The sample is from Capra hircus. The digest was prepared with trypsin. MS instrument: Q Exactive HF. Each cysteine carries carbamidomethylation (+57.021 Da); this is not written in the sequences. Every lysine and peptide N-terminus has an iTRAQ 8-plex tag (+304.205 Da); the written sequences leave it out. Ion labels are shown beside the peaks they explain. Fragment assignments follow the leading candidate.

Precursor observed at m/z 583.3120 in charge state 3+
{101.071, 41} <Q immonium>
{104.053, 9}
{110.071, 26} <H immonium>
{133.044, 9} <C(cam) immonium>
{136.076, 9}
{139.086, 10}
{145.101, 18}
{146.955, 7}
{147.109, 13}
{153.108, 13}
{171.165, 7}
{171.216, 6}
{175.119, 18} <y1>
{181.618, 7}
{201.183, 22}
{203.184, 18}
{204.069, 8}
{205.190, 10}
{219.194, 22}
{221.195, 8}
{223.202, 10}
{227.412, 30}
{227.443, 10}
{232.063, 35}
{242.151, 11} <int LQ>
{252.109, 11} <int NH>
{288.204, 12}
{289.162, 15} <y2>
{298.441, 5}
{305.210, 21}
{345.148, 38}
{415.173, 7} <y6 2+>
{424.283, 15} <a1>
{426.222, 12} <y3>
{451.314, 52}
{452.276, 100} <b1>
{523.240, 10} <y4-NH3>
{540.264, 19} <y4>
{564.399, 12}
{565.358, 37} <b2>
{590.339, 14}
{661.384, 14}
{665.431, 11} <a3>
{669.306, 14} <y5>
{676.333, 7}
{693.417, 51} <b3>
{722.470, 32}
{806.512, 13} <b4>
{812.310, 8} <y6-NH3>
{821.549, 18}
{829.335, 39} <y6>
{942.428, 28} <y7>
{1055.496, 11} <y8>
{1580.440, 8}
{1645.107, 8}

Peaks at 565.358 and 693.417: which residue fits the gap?
The spacing comes out at 128.059. That corresponds to glutamine (Q), residue mass 128.059.

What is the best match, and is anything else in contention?
FLQLLCENHNR
P(correct): 99%
Lower-ranked matches: none

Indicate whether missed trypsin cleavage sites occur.
No site was missed.

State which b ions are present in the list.
b1, b2, b3 and b4.

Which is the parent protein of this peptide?
Inositol 1,4,5-trisphosphate receptor (ITPR1, A0A452F520), residues 1953 to 1963 (shared; other genes: 12).

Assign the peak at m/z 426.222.
The signal at m/z 426.222 corresponds to y3, namely the last 3 residues (HNR), charge 1+.